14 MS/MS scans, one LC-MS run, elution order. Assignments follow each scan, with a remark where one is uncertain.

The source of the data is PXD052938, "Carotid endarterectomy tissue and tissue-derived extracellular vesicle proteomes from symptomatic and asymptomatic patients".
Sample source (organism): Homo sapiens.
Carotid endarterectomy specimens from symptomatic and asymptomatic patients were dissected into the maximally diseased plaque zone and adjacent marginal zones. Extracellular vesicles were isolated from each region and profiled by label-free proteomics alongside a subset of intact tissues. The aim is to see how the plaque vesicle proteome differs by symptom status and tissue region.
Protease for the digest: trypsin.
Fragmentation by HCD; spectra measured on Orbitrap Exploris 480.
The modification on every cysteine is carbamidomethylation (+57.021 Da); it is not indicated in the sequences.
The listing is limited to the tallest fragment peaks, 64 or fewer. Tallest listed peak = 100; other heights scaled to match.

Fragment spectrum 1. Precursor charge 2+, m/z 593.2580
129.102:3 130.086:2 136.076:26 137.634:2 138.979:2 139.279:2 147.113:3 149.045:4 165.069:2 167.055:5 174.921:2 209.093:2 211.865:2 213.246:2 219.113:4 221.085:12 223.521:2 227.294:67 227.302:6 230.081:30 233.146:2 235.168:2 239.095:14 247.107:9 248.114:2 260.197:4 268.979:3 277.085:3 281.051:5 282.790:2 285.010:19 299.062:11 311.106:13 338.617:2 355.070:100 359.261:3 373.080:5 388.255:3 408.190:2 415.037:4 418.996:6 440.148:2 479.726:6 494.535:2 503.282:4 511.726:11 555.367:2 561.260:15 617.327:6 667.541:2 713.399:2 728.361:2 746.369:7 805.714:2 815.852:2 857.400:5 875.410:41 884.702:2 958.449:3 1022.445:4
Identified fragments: 147.113: y1 +K | 260.197: y2 +L | 388.255: y3 +Q | 503.282: y4 +D | 617.327: y5 +N | 746.369: y6 +E | 875.410: y7 +E | 1022.445: y8 +M[+15.9949] | 511.726: y8++ | 311.106: b2 +YM[+15.9949] | 440.148: b3 +E | 129.102: y1-H2O | 130.086: y1-NH3 | 728.361: y6-H2O | 857.400: y7-H2O | 958.449: y8-CH4SO | 479.726: y8-CH4SO++ | 247.107: b2-CH4SO | 561.260: prec-CH4SO++ | 136.076: imm Y
Proposed peptides:
#1 YM[+15.9949]EENDQLK (very high, 99%)
Molecular formula: C49H76N12O20S | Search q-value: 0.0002 | Organism: Homo sapiens | Residues whose order the peaks leave open: none

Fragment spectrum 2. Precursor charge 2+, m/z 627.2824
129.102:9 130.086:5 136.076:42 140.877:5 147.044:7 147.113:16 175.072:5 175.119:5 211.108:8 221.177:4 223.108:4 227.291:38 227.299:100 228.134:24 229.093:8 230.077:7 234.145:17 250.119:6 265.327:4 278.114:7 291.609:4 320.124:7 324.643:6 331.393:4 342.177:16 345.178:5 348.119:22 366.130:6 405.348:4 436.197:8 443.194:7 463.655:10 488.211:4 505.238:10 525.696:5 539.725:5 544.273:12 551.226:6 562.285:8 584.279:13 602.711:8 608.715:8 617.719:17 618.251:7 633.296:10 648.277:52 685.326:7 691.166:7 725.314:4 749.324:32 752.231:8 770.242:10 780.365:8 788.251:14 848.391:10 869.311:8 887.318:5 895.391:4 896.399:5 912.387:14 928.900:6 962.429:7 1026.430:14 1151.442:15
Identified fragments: 175.119: y1 +R | 436.197: y3 +M[+15.9949]N | 551.226: y4 +D | 648.277: y5 +P | 324.643: y5++ | 749.324: y6 +T | 912.387: y7 +Y | 1026.430: y8 +N | 228.134: b2 +IN | 342.177: b3 +N | 505.238: b4 +Y | 584.279: y5-CH4SO | 848.391: y7-CH4SO | 962.429: y8-CH4SO | 211.108: b2-NH3 | 488.211: b4-NH3 | 685.326: b6-H2O | 136.076: imm Y
Proposed peptides:
#1 INNYTPDM[+15.9949]NR (very high, 99%)
Molecular formula: C51H80N16O19S | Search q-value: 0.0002 | Organism: Homo sapiens | Residues whose order the peaks leave open: I1-N2, M8-N9

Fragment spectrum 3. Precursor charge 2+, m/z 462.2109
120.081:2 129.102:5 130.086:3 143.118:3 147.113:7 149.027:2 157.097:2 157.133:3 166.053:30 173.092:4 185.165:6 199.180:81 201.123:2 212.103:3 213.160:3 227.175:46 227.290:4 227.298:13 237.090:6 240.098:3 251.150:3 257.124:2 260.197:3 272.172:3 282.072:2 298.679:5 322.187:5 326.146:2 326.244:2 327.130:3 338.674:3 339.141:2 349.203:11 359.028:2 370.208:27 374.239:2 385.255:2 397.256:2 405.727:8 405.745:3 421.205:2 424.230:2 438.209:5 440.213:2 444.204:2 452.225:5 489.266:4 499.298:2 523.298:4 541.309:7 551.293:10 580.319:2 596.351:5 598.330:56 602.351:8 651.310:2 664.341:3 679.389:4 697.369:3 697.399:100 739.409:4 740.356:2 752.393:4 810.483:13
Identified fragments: 147.113: y1 +K | 444.204: y3 +HC | 129.102: y1-H2O | 130.086: y1-NH3
Proposed peptides:
#1 QVDHHCK (moderate, 75%)

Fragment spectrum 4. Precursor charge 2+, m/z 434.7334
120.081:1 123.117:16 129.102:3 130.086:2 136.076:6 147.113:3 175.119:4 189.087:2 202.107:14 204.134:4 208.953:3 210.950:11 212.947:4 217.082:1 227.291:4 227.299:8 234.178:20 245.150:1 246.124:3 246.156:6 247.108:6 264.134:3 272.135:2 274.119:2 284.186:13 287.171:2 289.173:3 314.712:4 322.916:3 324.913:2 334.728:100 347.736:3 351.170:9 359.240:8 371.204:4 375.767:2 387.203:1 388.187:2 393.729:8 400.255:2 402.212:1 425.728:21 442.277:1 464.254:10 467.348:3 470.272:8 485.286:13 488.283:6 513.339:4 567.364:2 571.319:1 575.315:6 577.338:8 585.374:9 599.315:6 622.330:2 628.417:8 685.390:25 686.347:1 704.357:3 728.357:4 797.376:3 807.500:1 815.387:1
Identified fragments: 147.113: y1 +K | 204.134: y2 +G | 351.170: y3 +M[+15.9949] | 464.254: y4 +I | 577.338: y5 +L | 289.173: y5++ | 129.102: y1-H2O | 130.086: y1-NH3 | 287.171: y3-CH4SO | 400.255: y4-CH4SO | 513.339: y5-CH4SO | 274.119: b2-H2O | 387.203: b3-H2O | 388.187: b3-NH3 | 264.134: a2 | 425.728: prec-H2O++ | 136.076: imm Y
Proposed peptides:
#1 QYLIM[+15.9949]GK (very high, 99%)
Molecular formula: C39H65N9O11S | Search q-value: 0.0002 | Organism: Homo sapiens | Residues whose order the peaks leave open: Q1-Y2
Further peaks fit a co-eluting peptide: DRVVEESELAR, charge 3, m/z 434.89; its peaks: 175.119: y1 | 246.156: y2 | 272.135: b2 | 359.240: y3 | 371.204: b3 | 470.272: b4 | 488.283: y4 | 575.315: y5 | 599.315: b5 | 704.357: y6 | 728.357: b6 | 815.387: b7

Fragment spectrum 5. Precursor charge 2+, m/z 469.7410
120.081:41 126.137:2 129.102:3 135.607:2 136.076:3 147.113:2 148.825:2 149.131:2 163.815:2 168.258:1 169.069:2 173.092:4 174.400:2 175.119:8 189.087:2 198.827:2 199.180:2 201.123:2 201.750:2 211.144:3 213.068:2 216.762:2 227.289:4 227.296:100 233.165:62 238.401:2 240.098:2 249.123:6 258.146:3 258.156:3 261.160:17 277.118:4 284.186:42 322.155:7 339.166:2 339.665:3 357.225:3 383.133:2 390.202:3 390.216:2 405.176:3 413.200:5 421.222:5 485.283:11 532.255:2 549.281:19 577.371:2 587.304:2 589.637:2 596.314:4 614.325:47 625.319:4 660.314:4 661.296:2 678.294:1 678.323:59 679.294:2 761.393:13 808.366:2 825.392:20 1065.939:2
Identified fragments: 175.119: y1 +R | 322.155: y2 +M[+15.9949] | 421.222: y3 +V | 549.281: y4 +Q | 678.323: y5 +E | 339.665: y5++ | 825.392: y6 +F | 413.200: y6++ | 261.160: b2 +LF | 390.202: b3 +E | 258.156: y2-CH4SO | 357.225: y3-CH4SO | 485.283: y4-CH4SO | 532.255: y4-NH3 | 614.325: y5-CH4SO | 660.314: y5-H2O | 661.296: y5-NH3 | 761.393: y6-CH4SO | 808.366: y6-NH3 | 233.165: a2 | 249.123: int FE-CO | 277.118: int FE | 405.176: int FEQ | 120.081: imm F
Proposed peptides:
#1 LFEQVM[+15.9949]R (very high, 99%)
Molecular formula: C41H67N11O12S | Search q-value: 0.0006 | Organism: Homo sapiens | Residues whose order the peaks leave open: none

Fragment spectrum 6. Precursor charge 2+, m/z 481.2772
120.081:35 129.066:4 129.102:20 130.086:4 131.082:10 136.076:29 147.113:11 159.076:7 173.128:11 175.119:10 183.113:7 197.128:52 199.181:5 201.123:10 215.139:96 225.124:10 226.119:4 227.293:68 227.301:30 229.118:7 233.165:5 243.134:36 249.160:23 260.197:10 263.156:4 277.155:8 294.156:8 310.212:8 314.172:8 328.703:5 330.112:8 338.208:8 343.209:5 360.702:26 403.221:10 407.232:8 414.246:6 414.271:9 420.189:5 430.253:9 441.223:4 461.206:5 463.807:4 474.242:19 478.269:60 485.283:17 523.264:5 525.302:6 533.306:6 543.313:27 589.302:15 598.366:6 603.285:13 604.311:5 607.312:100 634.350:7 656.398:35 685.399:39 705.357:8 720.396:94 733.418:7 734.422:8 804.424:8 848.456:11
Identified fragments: 175.119: y1 +R | 343.209: y3 +PA | 414.246: y4 +A | 485.283: y5 +A | 598.366: y6 +I | 685.399: y7 +S | 848.456: y8 +Y | 277.155: b2 +LY | 249.160: a2 | 136.076: imm Y
Proposed peptides:
#1 LYSIAAPAR (high, 90%)
Molecular formula: C44H72N12O12 | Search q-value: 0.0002 | Organism: Homo sapiens | Residues whose order the peaks leave open: P7-A8

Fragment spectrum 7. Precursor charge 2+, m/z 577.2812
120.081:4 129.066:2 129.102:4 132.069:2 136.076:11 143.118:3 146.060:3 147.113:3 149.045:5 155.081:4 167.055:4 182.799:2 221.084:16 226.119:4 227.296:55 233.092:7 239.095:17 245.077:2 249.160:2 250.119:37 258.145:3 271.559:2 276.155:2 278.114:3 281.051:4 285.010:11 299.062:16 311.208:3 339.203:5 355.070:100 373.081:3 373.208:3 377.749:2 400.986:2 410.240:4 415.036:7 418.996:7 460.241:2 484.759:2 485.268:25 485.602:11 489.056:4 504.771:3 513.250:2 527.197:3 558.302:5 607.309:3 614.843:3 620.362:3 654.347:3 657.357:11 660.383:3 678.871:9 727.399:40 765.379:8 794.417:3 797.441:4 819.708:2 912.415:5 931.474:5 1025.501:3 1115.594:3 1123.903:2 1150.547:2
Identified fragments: 147.113: y1 +K | 276.155: y2 +E | 373.208: y3 +P | 460.241: y4 +S | 607.309: y5 +F | 765.379: y7 +SA | 912.415: y8 +M[+15.9949] | 1025.501: y9 +L | 513.250: y9++ | 129.066: b2 +GA | 129.102: y1-H2O | 258.145: y2-H2O | 120.081: imm F
Proposed peptides:
#1 GALM[+15.9949]SAFSPEK (high, 90%)
Molecular formula: C50H80N12O17S | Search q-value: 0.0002 | Organism: Homo sapiens | Residues whose order the peaks leave open: G1-A2, S5-A6

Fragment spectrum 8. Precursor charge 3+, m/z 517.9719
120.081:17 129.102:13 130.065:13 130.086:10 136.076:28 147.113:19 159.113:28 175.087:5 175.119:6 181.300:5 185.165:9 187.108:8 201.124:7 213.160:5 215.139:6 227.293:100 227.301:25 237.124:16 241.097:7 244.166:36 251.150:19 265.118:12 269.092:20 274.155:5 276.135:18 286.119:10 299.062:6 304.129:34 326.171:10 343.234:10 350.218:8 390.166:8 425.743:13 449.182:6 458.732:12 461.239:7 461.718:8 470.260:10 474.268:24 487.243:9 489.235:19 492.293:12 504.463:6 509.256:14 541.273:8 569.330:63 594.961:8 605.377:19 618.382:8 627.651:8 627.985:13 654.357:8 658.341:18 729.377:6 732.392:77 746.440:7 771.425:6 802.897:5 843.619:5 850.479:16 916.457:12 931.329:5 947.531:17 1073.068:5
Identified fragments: 147.113: y1 +K | 541.273: y4 +HQE | 654.357: y5 +I | 850.479: y7 +PV | 425.743: y7++ | 947.531: y8 +P | 474.268: y8++ | 251.150: b2 +LH | 350.218: b3 +V | 492.293: b5 +AA | 605.377: b6 +L | 129.102: y1-H2O | 130.086: y1-NH3
Proposed peptides:
#1 LHVAALPPVIHQEK (very high, 99%)
Molecular formula: C72H118N20O18 | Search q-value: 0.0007 | Organism: Homo sapiens | Residues whose order the peaks leave open: L1-H2, P8-V9, H11-E13

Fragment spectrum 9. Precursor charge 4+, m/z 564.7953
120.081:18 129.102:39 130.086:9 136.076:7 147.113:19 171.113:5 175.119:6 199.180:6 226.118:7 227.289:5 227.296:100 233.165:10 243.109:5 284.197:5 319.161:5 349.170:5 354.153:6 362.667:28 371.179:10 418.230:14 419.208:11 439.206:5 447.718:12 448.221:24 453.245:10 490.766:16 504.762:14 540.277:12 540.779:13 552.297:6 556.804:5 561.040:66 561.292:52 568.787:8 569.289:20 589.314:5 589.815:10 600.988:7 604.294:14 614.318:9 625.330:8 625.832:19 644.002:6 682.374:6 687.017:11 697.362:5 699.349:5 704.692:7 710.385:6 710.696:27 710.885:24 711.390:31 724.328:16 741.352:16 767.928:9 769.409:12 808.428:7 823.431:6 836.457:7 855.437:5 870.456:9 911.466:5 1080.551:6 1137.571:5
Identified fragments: 147.113: y1 +K | 319.161: y3 +GD | 418.230: y4 +V | 604.294: y6 +AD | 741.352: y7 +H | 371.179: y7++ | 540.277: y10++ +PQL | 568.787: y11++ +G | 625.330: y12++ +L | 710.385: y14++ +GI | 724.328: b6 | 362.667: b6++ | 419.208: b7++ +L | 447.718: b8++ +G | 589.314: b11++ +ILG | 129.102: y1-H2O | 130.086: y1-NH3 | 354.153: b6-NH3++ | 439.206: b8-NH3++ | 911.466: b17-NH3++ | 284.197: int LGI | 540.779: y10++ iso1
Proposed peptides:
#1 KAEEEHLGILGPQLHADVGDK (very high, 99%)
Molecular formula: C98H158N28O33 | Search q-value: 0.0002 | Organism: Homo sapiens | Residues whose order the peaks leave open: K1-H6, P12-L14, A16-D17, G19-D20

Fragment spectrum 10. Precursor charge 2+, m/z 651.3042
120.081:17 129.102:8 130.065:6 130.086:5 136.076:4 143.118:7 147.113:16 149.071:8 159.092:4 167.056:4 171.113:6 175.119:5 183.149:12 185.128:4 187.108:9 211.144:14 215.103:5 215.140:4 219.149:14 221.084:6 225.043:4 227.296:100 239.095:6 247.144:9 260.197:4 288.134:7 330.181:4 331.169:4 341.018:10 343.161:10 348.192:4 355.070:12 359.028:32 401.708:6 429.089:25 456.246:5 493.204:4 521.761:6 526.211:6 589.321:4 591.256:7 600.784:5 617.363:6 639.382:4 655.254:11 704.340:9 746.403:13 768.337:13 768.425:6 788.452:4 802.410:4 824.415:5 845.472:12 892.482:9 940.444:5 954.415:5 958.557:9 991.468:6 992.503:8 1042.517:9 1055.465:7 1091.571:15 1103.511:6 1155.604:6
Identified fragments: 175.119: y1 +R | 526.211: y4 +GM[+15.9949]M[+15.9949] | 655.254: y5 +E | 768.337: y6 +I | 954.415: y7 +W | 1055.465: y8 +T | 247.144: b2 +FV | 348.192: b3 +T | 591.256: y5-CH4SO | 704.340: y6-CH4SO | 991.468: y8-CH4SO | 330.181: b3-H2O | 219.149: a2 | 120.081: imm F | 159.092: imm W
Proposed peptides:
#1 FVTWIEGM[+15.9949]M[+15.9949]R (very high, 99%)
Molecular formula: C58H88N14O16S2 | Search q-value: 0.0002 | Organism: Homo sapiens | Residues whose order the peaks leave open: F1-V2, G7-M9

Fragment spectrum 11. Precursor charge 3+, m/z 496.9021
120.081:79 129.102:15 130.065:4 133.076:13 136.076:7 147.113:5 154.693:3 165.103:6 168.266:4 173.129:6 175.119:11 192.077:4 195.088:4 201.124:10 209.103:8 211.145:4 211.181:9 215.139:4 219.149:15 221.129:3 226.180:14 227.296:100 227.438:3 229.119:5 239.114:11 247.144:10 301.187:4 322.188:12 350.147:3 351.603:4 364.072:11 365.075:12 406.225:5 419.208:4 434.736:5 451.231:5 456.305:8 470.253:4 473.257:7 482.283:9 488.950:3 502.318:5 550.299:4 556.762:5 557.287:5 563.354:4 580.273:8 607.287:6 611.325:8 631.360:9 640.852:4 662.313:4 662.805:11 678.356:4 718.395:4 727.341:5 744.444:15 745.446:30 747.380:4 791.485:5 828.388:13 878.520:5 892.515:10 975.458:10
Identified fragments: 175.119: y1 +R | 322.188: y2 +F | 451.231: y3 +E | 580.273: y4 +E | 727.341: y5 +F | 828.388: y6 +T | 975.458: y7 +F | 556.762: y8++ +H | 607.287: y9++ +T | 662.313: y10-H2O++ | 662.805: y10-NH3++ | 120.081: imm F
Proposed peptides:
#1 FQTHFTFEEFR (very high, 99%)
Molecular formula: C71H93N17O19 | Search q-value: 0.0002 | Organism: Homo sapiens | Residues whose order the peaks leave open: F1-Q2

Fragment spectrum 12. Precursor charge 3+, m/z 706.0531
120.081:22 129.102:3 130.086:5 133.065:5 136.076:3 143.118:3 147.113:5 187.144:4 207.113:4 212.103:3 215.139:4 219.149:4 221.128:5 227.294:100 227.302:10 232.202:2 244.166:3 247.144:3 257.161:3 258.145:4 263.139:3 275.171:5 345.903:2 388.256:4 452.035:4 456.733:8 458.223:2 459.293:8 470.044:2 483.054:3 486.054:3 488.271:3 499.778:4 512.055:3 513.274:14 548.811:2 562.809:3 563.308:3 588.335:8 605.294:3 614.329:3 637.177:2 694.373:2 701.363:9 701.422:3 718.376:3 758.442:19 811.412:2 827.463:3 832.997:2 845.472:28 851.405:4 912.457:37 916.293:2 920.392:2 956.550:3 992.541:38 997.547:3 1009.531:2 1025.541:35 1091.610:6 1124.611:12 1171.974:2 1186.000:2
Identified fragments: 147.113: y1 +K | 275.171: y2 +Q | 388.256: y3 +I | 459.293: y4 +A | 588.335: y5 +E | 701.422: y6 +I | 758.442: y7 +G | 845.472: y8 +S | 992.541: y9 +F | 1091.610: y10 +V | 215.139: b2 +TI | 614.329: b5 +VHY | 701.363: b6 +S | 912.457: b8 +PN | 456.733: b8++ | 1025.541: b9 +L | 513.274: b9++ | 1124.611: b10 +V | 562.809: b10++ | 129.102: y1-H2O | 130.086: y1-NH3 | 257.161: y2-H2O | 258.145: y2-NH3 | 827.463: y8-H2O | 187.144: a2 | 997.547: a9 | 212.103: int PN | 219.149: int VF-CO | 247.144: int VF | 120.081: imm F | 136.076: imm Y | 563.308: b10++ iso1
Proposed peptides:
#1 TIVHYSPNLVFSGIEAIQK (very high, 99%)
Molecular formula: C98H154N24O28 | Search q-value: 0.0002 | Organism: Homo sapiens | Residues whose order the peaks leave open: T1-I2, V3-Y5, P7-N8

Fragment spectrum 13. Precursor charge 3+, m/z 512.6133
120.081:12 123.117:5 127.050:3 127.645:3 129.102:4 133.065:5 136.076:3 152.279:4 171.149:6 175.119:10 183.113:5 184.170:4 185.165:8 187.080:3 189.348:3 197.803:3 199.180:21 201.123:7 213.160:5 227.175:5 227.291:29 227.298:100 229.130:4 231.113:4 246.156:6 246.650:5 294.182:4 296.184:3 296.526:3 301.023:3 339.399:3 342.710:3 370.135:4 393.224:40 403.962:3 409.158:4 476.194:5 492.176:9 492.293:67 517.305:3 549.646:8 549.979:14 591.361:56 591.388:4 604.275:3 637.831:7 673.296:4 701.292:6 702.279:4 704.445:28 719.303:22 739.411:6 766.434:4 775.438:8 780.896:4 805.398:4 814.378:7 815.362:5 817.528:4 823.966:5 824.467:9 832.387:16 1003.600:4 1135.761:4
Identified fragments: 175.119: y1 +R | 246.156: y2 +A | 393.224: y3 +F | 492.293: y4 +V | 246.650: y4++ | 591.361: y5 +V | 296.184: y5++ | 704.445: y6 +L | 817.528: y7 +I | 1003.600: y9 +AD | 604.275: b6 | 719.303: b7 +D | 832.387: b8 +I | 229.130: y2-NH3 | 701.292: b7-H2O | 702.279: b7-NH3 | 814.378: b8-H2O | 815.362: b8-NH3 | 185.165: int LV-CO | 199.180: int IL-CO | 213.160: int LV | 227.175: int IL | 120.081: imm F
Proposed peptides:
#1 INTGM[+15.9949]ADILVVFAR (very high, 99%)
Molecular formula: C68H114N18O20S | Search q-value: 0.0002 | Organism: Homo sapiens | Residues whose order the peaks leave open: I1-M5

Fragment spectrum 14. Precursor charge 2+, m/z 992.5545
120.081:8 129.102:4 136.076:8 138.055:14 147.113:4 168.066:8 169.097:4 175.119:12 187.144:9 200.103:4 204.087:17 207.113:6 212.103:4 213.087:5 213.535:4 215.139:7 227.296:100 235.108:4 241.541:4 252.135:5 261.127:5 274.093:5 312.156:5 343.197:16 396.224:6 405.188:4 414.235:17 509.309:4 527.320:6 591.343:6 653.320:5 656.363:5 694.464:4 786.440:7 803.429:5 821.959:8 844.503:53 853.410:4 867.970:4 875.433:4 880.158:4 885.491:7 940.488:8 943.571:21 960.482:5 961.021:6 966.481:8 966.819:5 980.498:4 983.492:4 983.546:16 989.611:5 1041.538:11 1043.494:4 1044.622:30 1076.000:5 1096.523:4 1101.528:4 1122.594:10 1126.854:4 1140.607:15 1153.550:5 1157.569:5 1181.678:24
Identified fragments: 175.119: y1 +R | 844.503: y7 | 943.571: y8 +V | 1044.622: y9 +T | 1181.678: y10 +H | 591.343: y10++ | 885.491: y15++ | 215.139: b2 +TL | 343.197: b3 +Q | 414.235: b4 +A | 527.320: b5 +L | 656.363: b6 +E | 803.429: b7 +F | 940.488: b8 +H | 1041.538: b9 +T | 1140.607: b10 +V | 396.224: b4-H2O | 509.309: b5-H2O | 1122.594: b10-H2O | 187.144: a2 | 983.546: prec-H2O++ | 200.103: int QA | 120.081: imm F
Proposed peptides:
#1 TLQALEFHTVPFQLLAR (very high, 99%)
Molecular formula: C93H146N24O24 | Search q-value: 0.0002 | Organism: Homo sapiens | Residues whose order the peaks leave open: T1-L2, P11-A16